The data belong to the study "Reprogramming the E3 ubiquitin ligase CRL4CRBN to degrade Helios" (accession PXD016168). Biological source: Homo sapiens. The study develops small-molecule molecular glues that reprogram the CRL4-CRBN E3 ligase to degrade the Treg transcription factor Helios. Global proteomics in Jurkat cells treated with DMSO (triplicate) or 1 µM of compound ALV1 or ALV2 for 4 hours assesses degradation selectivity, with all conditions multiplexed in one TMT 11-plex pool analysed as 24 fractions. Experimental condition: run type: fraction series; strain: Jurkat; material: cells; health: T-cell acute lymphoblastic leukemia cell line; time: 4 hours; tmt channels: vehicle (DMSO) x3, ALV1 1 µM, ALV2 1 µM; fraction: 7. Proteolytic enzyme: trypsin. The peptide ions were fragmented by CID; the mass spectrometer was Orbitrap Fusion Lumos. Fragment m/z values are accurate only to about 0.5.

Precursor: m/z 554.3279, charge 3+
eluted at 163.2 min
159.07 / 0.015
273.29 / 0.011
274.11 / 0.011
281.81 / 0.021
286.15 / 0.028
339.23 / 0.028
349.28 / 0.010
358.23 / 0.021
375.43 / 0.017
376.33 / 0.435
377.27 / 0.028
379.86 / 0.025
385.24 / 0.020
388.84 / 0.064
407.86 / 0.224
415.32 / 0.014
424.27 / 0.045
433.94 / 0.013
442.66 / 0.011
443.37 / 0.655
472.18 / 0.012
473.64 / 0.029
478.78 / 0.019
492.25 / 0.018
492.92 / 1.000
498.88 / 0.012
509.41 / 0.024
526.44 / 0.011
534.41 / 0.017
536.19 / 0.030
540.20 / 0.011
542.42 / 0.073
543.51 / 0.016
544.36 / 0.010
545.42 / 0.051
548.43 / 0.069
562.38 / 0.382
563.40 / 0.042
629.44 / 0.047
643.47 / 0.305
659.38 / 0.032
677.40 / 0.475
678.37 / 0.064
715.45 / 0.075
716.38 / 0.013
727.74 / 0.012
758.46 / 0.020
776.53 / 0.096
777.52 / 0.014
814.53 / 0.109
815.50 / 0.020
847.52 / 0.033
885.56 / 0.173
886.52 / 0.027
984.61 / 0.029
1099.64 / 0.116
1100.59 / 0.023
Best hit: [TMT6plex]-GVESIVAVDWK[TMT6plex]
Conf.: high
Formula: C71[13C]8H127N15[15N]2O21 | Precursor mass error: +1.0 ppm | Share of listed intensity explained: 90% | Bond coverage: 6 of 10
Annotation: 281.81 -> y2(2+), 339.23 -> y3(2+), 376.33 -> y1, 377.27 -> y1 M+1, 388.84 -> y4(2+), 407.86 -> b6(2+), 424.27 -> y5(2+), 443.37 -> b7(2+), 492.92 -> b8(2+), 545.42 -> y2-NH3, 548.43 -> precursor-H2O(3+), 562.38 -> y2, 563.40 -> y2 M+1, 629.44 -> y9-H2O(2+), 643.47 -> b10(2+), 659.38 -> y3-H2O, 677.40 -> y3, 678.37 -> y3 M+1, 715.45 -> b5, 716.38 -> b5 M+1, 776.53 -> y4, 777.52 -> y4 M+1, 814.53 -> b6, 815.50 -> b6 M+1, 847.52 -> y5, 885.56 -> b7, 886.52 -> b7 M+1, 984.61 -> b8, 1099.64 -> b9, 1100.59 -> b9 M+1